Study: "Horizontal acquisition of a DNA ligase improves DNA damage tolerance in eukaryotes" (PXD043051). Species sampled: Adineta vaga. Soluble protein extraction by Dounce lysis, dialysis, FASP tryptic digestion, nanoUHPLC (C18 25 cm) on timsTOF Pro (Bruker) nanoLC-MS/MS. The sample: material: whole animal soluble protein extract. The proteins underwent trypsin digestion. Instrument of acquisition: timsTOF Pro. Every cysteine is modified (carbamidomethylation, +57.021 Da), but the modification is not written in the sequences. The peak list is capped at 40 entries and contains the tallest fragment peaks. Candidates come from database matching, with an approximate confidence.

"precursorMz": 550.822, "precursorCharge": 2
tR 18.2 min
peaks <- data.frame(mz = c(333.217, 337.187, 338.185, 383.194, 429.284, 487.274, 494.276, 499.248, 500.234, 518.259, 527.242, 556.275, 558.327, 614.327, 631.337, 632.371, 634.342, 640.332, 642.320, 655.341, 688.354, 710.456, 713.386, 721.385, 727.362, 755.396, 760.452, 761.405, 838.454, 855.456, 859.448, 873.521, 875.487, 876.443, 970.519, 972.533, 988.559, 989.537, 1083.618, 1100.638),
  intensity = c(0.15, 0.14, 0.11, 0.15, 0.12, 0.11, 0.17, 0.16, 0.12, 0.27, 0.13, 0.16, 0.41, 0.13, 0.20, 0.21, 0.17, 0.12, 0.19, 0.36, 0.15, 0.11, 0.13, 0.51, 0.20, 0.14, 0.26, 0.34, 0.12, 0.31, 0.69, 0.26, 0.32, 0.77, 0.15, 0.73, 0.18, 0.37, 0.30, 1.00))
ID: KPDTNVLSVK
Estimated confidence: high
Alternative assignments: none close
Modifications: none; Explained intensity: 24%; Bond coverage: 7 of 9; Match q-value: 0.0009; Neutral mass: 1099.629 Da; Order not fixed by the main ion series: T4-N5, V9-K10
Ion assignments: 333.217: y3, 760.452: y7, 875.487: y8, 972.533: y9, 556.275: b5, 655.341: b6, 855.456: b8, 527.242: int. PDTNV, 640.332: int. PDTNVL